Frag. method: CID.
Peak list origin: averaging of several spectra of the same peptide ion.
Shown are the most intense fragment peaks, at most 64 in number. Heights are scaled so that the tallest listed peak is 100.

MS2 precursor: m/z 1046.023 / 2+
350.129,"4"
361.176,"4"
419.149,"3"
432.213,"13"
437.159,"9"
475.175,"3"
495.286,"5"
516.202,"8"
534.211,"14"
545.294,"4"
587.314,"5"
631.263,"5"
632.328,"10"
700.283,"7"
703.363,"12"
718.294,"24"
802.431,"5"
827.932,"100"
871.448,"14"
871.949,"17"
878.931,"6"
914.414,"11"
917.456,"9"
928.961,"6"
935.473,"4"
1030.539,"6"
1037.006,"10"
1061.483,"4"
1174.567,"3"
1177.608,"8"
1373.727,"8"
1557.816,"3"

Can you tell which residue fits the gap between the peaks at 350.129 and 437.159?
The distance between the peaks is 87.030, which fits the residue mass of serine (S), 87.032.

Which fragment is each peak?
y3 +ADR	361.176
y4 +A	432.213
y5 +L	545.294
y6 +S	632.328
y7 +A	703.363
y8 +V	802.431
y9 +D	917.456
y10 +L	1030.539
y11 +F	1177.608
y13 +PV	1373.727
y15 +PS	1557.816
y16 2+ +P	827.932
y17 2+ +S	871.448
y18 2+ +D	928.961
b3 +SFD	350.129
b4 +S	437.159
b5 +P	534.211
b6 +P	631.263
b7 +S	718.294
b9 +PV	914.414
b10 +F	1061.483
b11 +L	1174.567
b4-H2O	419.149
b5-H2O	516.202
b7-H2O	700.283
prec-H2O 2+	1037.006
y17 2+ M+1	871.949

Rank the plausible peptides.
SFDSPPSPVFLDVASLAADR 0.99

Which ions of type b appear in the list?
b3, b4, b5, b6, b7, b9, b10 and b11.